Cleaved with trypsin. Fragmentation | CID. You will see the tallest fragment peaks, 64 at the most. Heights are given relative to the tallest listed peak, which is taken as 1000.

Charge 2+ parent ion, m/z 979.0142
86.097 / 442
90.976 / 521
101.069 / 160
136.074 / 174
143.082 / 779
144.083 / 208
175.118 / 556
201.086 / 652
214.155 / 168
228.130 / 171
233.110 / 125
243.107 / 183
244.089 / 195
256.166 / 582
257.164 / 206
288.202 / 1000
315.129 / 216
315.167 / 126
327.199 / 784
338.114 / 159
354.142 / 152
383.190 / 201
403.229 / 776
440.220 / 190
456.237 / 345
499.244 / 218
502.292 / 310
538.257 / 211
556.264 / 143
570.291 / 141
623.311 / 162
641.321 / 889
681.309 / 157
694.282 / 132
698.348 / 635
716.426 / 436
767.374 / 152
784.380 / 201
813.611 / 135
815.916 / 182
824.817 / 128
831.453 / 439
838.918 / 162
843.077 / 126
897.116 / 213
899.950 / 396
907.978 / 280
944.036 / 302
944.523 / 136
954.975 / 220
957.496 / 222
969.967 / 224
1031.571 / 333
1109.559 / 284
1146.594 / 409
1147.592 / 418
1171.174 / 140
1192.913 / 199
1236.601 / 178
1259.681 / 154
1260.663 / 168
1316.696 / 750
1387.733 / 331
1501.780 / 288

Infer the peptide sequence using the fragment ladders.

Precursor m/z 979.0142, charge 2+, neutral mass 1956.014 Da.

y series, read from the C-terminus, beginning at water plus a proton (19.018):
y1 175.118: +156.100 = R
y2 288.202: +113.084 = L/I
y3 403.229: +115.027 = D
y4 502.292: +99.063 = V
y6 716.426: +214.134 = possibly L/I + T
y7 831.453: +115.027 = D
y8 944.523: +113.070 = L/I
y9 1031.571: +87.048 = S
y10 1146.594: +115.023 = D
y11 1259.681: +113.087 = L/I
y12 1316.696: +57.015 = G
y13 1387.733: +71.037 = A
y14 1501.780: +114.047 = N
Between the last y ion and the whole peptide (MH+): 455.24 = a stretch that the mass alone does not identify

b series read N-terminus first; origin at a proton (1.007):
b ion 143.082: +142.075 = possibly A + A
b ion 256.166: +113.084 = L/I
b ion 327.199: +71.033 = A
b ion 456.237: +129.038 = E
b ion 570.291: +114.054 = N
b ion 641.321: +71.030 = A
b ion 698.348: +57.027 = G

From these steps alone: {142.075}LAENAGLDSLD{214.134}VDLR. L is written for L/I.

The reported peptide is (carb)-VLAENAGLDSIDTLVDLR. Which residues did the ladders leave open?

The gap of 142.075 is (carb)-V, calculated 142.074.
The gap of 214.134 is TL, calculated 214.132.
Calculated mass 1956.016 Da; observed 1956.014 Da.

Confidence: very likely, 90%
Peak labels:
175.12 → y1+
288.20 → y2+
403.23 → y3+
502.29 → y4+
716.43 → y6+
831.45 → y7+
944.52 → y8+
1031.57 → y9+
1146.59 → y10+
1259.68 → y11+
1316.70 → y12+
1387.73 → y13+
1501.78 → y14+
815.92 → y15++
907.98 → y17++
143.08 → b1+
256.17 → b2+
327.20 → b3+
456.24 → b4+
570.29 → b5+
641.32 → b6+
698.35 → b7+
623.31 → b6-H2O+
681.31 → b7-NH3+
1109.56 → b11-NH3+
201.09 → AE internal
243.11 → NAG internal
315.13 → AEN internal
86.10 → Imm-L/I
144.08 → b1+ isotope
1147.59 → y10+ isotope